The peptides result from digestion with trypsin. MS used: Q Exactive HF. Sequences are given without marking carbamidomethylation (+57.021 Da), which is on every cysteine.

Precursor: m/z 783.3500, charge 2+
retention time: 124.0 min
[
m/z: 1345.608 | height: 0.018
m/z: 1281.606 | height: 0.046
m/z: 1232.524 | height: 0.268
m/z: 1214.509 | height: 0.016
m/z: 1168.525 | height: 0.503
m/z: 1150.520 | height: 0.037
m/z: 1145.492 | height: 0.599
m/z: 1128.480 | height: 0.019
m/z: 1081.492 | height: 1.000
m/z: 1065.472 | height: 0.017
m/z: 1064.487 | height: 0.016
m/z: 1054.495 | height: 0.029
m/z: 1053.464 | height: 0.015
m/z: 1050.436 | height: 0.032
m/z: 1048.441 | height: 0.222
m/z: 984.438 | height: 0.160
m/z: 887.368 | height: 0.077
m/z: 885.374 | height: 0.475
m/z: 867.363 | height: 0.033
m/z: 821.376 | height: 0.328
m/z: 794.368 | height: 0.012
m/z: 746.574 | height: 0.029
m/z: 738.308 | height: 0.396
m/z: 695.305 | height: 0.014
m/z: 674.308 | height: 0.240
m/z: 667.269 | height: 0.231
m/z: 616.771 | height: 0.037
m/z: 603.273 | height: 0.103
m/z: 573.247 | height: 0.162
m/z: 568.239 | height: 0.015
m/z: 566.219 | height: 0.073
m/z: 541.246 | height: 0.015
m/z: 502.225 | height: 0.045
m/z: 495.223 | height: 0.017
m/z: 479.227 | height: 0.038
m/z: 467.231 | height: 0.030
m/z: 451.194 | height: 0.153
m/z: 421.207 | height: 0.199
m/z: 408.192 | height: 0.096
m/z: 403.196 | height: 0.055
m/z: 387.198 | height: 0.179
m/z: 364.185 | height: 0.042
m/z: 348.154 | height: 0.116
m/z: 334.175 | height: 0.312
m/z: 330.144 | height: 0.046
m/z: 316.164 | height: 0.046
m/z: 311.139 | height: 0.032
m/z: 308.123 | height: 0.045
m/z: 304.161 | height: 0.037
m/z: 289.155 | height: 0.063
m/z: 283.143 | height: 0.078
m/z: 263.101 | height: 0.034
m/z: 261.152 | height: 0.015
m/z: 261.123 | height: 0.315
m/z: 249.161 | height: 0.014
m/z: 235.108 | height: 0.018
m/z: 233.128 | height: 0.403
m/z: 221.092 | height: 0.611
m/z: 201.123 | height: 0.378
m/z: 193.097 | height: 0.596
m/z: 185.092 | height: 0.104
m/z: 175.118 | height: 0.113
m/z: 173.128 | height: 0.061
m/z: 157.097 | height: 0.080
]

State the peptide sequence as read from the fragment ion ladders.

A neutral mass of 1564.685 Da follows from the precursor at m/z 783.3500 with charge 2+.

y ions, from the C-terminus, starting at water plus a proton (19.018):
y1 175.118: +156.100 = R
y2 304.161: +129.043 = E
y3 451.194: +147.033 = M(+15.99)
y4 566.219: +115.025 = D
y5 667.269: +101.050 = T
y6 738.308: +71.039 = A
y7 885.374: +147.066 = F
y8 1048.441: +163.067 = Y
y9 1145.492: +97.051 = P
y10 1232.524: +87.032 = S
y11 1345.608: +113.084 = L/I
Taking the last y ion from MH+ leaves 220.08 = a mass that would fit G + Y

Take a proton (1.007) as the start and read the b series from the N-terminus:
b2 221.092: +220.085 = a mass that would fit G + Y
b3 334.175: +113.083 = L/I
b4 421.207: +87.032 = S

These singly charged ions give only part of the sequence: <220.085>LSPYFATDM(+15.99)ER. Leu and Ile weigh the same, so both are written L.

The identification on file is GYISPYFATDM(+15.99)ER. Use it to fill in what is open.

220.085 = GY (calculated 220.085)
Total: 1564.687 Da calculated, 1564.685 Da from the precursor.

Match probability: 0.99
Fragment assignments:
1081.49 → y9-CH4SO
221.09 → b2
1145.49 → y9
193.10 → a2
1168.53 → y10-CH4SO
885.37 → y7
233.13 → PY-CO internal
738.31 → y6
201.12 → IS internal
821.38 → y7-CH4SO
261.12 → PY internal
334.18 → b3
1232.52 → y10
674.31 → y6-CH4SO
667.27 → y5
1048.44 → y8
421.21 → b4
387.20 → y3-CH4SO
573.25 → y9++
984.44 → y8-CH4SO
451.19 → y3
348.15 → SPY internal
175.12 → y1
185.09 → SP internal
603.27 → y5-CH4SO
408.19 → PYF internal
157.10 → SP-CO internal
283.14 → YF-CO internal
566.22 → y4
173.13 → IS-CO internal
403.20 → b4-H2O
1281.61 → y11-CH4SO
316.16 → b3-H2O
330.14 → SPY-H2O internal
502.23 → y4-CH4SO
364.19 → YIS internal
479.23 → PYFA internal
304.16 → y2
616.77 → y10++
867.36 → y7-H2O
311.14 → YF internal
1345.61 → y11
495.22 → SPYF internal
1214.51 → y10-H2O
541.25 → y9-CH4SO++
695.31 → PYFATD internal